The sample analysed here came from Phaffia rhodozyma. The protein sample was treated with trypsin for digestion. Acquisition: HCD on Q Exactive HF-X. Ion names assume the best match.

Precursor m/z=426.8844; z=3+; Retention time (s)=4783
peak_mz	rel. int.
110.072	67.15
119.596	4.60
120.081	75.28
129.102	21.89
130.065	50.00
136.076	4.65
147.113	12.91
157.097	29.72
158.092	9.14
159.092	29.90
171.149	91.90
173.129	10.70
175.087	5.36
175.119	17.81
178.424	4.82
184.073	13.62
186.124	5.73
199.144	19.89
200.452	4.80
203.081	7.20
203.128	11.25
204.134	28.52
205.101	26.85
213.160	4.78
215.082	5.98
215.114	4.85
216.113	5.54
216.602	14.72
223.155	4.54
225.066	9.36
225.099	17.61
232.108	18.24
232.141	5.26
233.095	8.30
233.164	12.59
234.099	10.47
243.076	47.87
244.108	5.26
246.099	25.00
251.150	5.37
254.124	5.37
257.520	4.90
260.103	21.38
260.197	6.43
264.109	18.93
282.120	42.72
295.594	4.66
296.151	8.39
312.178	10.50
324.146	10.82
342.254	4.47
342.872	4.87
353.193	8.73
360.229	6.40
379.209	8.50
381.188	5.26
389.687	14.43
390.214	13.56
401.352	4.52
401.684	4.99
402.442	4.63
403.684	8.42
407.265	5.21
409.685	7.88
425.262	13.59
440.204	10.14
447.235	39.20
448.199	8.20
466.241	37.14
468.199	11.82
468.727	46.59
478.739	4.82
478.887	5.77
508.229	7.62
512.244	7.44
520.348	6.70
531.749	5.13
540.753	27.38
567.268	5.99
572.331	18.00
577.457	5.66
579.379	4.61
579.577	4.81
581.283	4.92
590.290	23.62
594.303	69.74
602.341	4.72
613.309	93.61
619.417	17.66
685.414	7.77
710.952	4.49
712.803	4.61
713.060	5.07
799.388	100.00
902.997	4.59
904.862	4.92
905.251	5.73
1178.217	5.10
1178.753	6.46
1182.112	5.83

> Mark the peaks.
175.12: y1 +R, 232.14: y2 +G, 379.21: y3 +F, 466.24: y4 +S, 613.31: y5 +F, 799.39: y6 +W, 468.73: y7++ +H, 512.24: y8++ +S, 540.75: y9++ +G, 590.29: y10++ +V, 199.14: b2 +VV, 158.09: y1-NH3, 215.11: y2-NH3, 531.75: y9-H2O++, 581.28: y10-H2O++, 171.15: a2, 129.10: internal VG-CO, 157.10: internal VG, 225.10: internal SH, 264.11: internal GSH-H2O, 282.12: internal GSH, 296.15: internal HW-CO, 324.15: internal HW, 381.19: internal VGSH, 468.20: internal GSHW, 110.07: imm(H), 120.08: imm(F), 159.09: imm(W)

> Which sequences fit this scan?
VVGSHWFSFGR
Confidence: 99%
Also possible: n/a

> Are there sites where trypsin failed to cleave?
None.

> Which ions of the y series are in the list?
y1, y2, y3, y4, y5, y6, y7, y8, y9 and y10.

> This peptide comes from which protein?
3'-5' exonuclease (A0A0F7SN75), residues 523 to 533.

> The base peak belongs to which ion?
Assignment for m/z 799.388: y6, i.e. the last 6 residues (WFSFGR), charge 1+.